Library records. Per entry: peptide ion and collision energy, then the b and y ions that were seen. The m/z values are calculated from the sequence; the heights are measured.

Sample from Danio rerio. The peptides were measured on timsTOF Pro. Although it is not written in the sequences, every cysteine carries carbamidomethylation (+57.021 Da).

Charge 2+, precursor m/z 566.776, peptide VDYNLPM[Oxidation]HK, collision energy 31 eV
(284.17,25) <y2+>
(378.17,11) <b3+>
(431.21,7) <y3+>
(492.21,5) <b4+>
(528.26,100) <y4+>
(605.29,15) <b5+>
(641.34,23) <y5+>
(702.35,2) <b6+>
(755.39,16) <y6+>
(918.45,18) <y7+>
(986.44,4) <b8+>
(1033.48,12) <y8+>

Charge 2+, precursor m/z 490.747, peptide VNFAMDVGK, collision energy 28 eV
(204.13,50) <y2+>
(214.12,19) <b2+>
(303.20,62) <y3+>
(361.19,54) <b3+>
(418.23,32) <y4+>
(432.22,24) <b4+>
(549.27,81) <y5+>
(620.31,100) <y6+>
(678.29,9) <b6+>
(767.38,30) <y7+>
(777.36,7) <b7+>
(834.38,25) <b8+>
(881.42,38) <y8+>

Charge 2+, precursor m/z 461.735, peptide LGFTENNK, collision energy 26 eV
(261.16,56) <y2+>
(375.20,100) <y3+>
(504.24,33) <y4+>
(605.29,50) <y5+>
(752.36,60) <y6+>
(809.38,28) <y7+>

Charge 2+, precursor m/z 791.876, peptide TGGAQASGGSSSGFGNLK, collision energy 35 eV
(216.10,39) <b3+>
(260.20,27) <y2+>
(287.14,35) <b4+>
(374.24,19) <y3+>
(415.19,77) <b5+>
(431.26,12) <y4+>
(486.23,100) <b6+>
(573.26,64) <b7+>
(578.33,38) <y5+>
(630.28,62) <b8+>
(635.35,30) <y6+>
(687.31,20) <b9+>
(722.38,55) <y7+>
(774.34,14) <b10+>
(809.42,14) <y8+>
(861.37,14) <b11+>
(896.45,17) <y9+>
(948.40,7) <b12+>
(953.47,37) <y10+>
(1010.49,33) <y11+>
(1097.52,23) <y12+>
(1152.49,23) <b14+>
(1168.56,39) <y13+>
(1296.62,18) <y14+>

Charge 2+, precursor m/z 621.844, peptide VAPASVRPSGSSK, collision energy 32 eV
(339.20,100) <b4+>
(378.20,74) <y4+>
(465.23,40) <y5+>
(525.30,55) <b6+>
(562.28,18) <y6+>
(681.40,51) <b7+>
(718.38,100) <y7+>
(817.45,32) <y8+>
(904.48,14) <y9+>
(922.51,69) <b10+>
(975.52,35) <y10+>
(1072.57,63) <y11+>
(1096.57,32) <b12+>
(1143.61,57) <y12+>

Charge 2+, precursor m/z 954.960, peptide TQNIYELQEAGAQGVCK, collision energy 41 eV
(230.11,39) <b2+>
(307.14,62) <y2+>
(344.16,96) <b3+>
(406.21,7) <y3+>
(457.24,100) <b4+>
(463.23,45) <y4+>
(591.29,39) <y5+>
(620.30,50) <b5+>
(662.33,3) <y6+>
(719.35,64) <y7+>
(749.35,66) <b6+>
(790.39,52) <y8+>
(862.43,4) <b7+>
(919.43,97) <y9+>
(990.49,9) <b8+>
(1047.49,89) <y10+>
(1119.53,12) <b9+>
(1160.57,4) <y11+>
(1190.57,11) <b10+>
(1247.59,2) <b11+>
(1289.62,45) <y12+>
(1318.63,3) <b12+>
(1446.69,2) <b13+>
(1452.68,4) <y13+>
(1503.71,4) <b14+>
(1565.76,2) <y14+>
(1602.78,3) <b15+>
(1679.81,1) <y15+>

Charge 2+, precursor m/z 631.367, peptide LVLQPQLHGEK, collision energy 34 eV
(213.16,61) <b2+>
(326.24,43) <b3+>
(333.18,40) <y3+>
(454.30,33) <b4+>
(470.24,100) <y4+>
(583.32,40) <y5+>
(679.41,27) <b6+>
(711.38,89) <y6+>
(792.50,87) <b7+>
(808.43,95) <y7+>
(936.49,32) <y8+>
(1049.57,27) <y9+>

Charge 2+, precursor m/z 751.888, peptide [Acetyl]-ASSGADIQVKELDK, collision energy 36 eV
(201.09,22) <b2+>
(262.14,13) <y2+>
(288.12,67) <b3+>
(345.14,61) <b4+>
(375.22,63) <y3+>
(416.18,71) <b5+>
(504.27,50) <y4+>
(531.20,24) <b6+>
(632.36,100) <y5+>
(644.29,30) <b7+>
(731.43,49) <y6+>
(772.35,39) <b8+>
(859.49,35) <y7+>
(871.42,26) <b9+>
(972.57,44) <y8+>
(999.51,15) <b10+>
(1087.60,37) <y9+>
(1128.55,12) <b11+>
(1158.64,26) <y10+>
(1215.66,48) <y11+>
(1302.69,28) <y12+>

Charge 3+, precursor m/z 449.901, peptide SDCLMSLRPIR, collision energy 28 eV
(203.07,16) <b2+>
(271.18,15) <y4++>
(288.20,13) <y2+>
(327.72,17) <y5++>
(363.10,23) <b3+>
(371.24,37) <y6++>
(385.26,19) <y3+>
(436.76,100) <y7++>
(476.18,14) <b4+>
(493.30,17) <y8++>
(541.36,3) <y4+>
(573.32,12) <y9++>
(607.22,13) <b5+>
(630.83,8) <y10++>
(654.44,9) <y5+>
(741.47,3) <y6+>
(872.51,15) <y7+>

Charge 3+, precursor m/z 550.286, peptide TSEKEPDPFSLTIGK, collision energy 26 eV
(317.22,72) <y3+>
(394.18,63) <b7++>
(418.27,84) <y4+>
(431.76,59) <y8++>
(442.70,79) <b8++>
(446.22,83) <b4+>
(531.35,59) <y5+>
(537.80,79) <y10++>
(575.27,19) <b5+>
(602.32,27) <y11++>
(618.38,52) <y6+>
(666.36,15) <y12++>
(672.32,60) <b6+>
(730.89,100) <y13++>
(751.87,32) <b14++>
(765.45,13) <y7+>
(774.40,84) <y14++>
(787.35,49) <b7+>
(862.50,51) <y8+>
(884.40,24) <b8+>
(1074.58,73) <y10+>
(1118.50,68) <b10+>
(1203.63,13) <y11+>

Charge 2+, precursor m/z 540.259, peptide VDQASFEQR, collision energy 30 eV
(303.18,42) <y2+>
(343.16,24) <b3+>
(414.20,34) <b4+>
(432.22,100) <y3+>
(501.23,57) <b5+>
(579.29,29) <y4+>
(666.32,64) <y5+>
(737.36,25) <y6+>
(865.42,35) <y7+>
(905.40,10) <b8+>
(980.44,25) <y8+>